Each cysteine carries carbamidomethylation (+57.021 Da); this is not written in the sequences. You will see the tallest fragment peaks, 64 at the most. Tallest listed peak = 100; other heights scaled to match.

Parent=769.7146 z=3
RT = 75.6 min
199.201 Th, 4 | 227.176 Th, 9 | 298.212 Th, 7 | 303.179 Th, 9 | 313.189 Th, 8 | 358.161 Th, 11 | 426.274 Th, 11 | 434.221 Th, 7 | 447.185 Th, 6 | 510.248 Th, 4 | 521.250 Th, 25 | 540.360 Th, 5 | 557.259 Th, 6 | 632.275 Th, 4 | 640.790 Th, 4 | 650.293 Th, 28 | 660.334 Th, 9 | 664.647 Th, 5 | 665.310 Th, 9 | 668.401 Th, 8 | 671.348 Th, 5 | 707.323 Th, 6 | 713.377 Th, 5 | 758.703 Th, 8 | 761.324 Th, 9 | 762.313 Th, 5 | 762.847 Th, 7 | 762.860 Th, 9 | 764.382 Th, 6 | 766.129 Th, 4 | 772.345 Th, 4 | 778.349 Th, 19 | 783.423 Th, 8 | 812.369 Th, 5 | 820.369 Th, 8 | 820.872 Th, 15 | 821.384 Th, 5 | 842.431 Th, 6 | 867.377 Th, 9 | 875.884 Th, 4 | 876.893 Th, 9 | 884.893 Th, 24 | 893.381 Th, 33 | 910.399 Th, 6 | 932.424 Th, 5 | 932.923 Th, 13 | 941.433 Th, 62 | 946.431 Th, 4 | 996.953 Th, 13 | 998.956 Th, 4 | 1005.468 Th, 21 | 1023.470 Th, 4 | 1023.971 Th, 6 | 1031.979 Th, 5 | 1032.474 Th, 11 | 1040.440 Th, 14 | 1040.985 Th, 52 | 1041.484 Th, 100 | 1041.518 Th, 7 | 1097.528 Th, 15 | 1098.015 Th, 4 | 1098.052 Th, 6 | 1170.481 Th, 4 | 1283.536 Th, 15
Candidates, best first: {"LLAQLEDLKNEFDQESMQR": 0.99}
PTMs: none | Error: +0.3 ppm | Bonds covered: 15 of 18 | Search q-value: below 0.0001 | Observed mass: 2306.122 Da | Order not fixed by the main ion series: L8-K9, N10-E11, Q18-R19
Fragment assignments:
m/z 227.176: b2
m/z 298.212: b3
m/z 303.179: y2
m/z 313.189: internal-LAQ
m/z 358.161: internal-LED
m/z 426.274: b4
m/z 434.221: y3
m/z 447.185: y7++
m/z 521.250: y4
m/z 632.275: y5-H2O
m/z 650.293: y5
m/z 668.401: b6
m/z 761.324: y6-NH3
m/z 762.860: y12++
m/z 778.349: y6
m/z 783.423: b7
m/z 820.369: y13++
m/z 820.872: y13++ M+1
m/z 875.884: y14-H2O++
m/z 884.893: y14++
m/z 893.381: y7
m/z 932.424: y15-H2O++
m/z 932.923: y15-NH3++
m/z 941.433: y15++
m/z 996.953: y16-NH3++
m/z 1005.468: y16++
m/z 1031.979: y17-H2O++
m/z 1032.474: y17-NH3++
m/z 1040.440: y8
m/z 1040.985: y17++
m/z 1041.484: y17++ M+1
m/z 1097.528: y18++
m/z 1283.536: y10

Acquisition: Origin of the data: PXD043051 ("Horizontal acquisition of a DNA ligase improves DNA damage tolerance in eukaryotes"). The sample under study is from Adineta vaga. Recorded for this sample: material: whole animal soluble protein extract. Proteolytic enzyme: trypsin. MS/MS acquired on timsTOF Pro.